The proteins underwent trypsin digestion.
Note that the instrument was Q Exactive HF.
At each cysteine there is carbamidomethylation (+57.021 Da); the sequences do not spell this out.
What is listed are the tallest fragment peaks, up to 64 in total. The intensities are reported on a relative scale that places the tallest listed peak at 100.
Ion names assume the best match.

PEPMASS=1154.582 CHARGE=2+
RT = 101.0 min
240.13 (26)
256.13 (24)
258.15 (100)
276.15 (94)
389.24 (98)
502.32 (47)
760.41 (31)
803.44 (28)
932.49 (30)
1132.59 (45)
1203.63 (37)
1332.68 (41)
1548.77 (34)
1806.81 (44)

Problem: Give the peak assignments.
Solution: 276.15 [y2 +EK]; 389.24 [y3 +L]; 502.32 [y4 +L]; 760.41 [y6 +EE]; 803.44 [b6]; 932.49 [b7 +E]; 1132.59 [b9 +TV]; 1203.63 [b10 +A]; 1332.68 [b11 +E]; 1548.77 [b13 +TD]; 1806.81 [b15 +EE]; 258.15 [y2-18]

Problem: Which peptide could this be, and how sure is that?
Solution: YREQLLETVAETDEELLEK 99%

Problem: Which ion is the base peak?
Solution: The peak at m/z 258.15 is assigned to y2-18, which represents the last 2 residues (EK), charge 1+ after loss of water.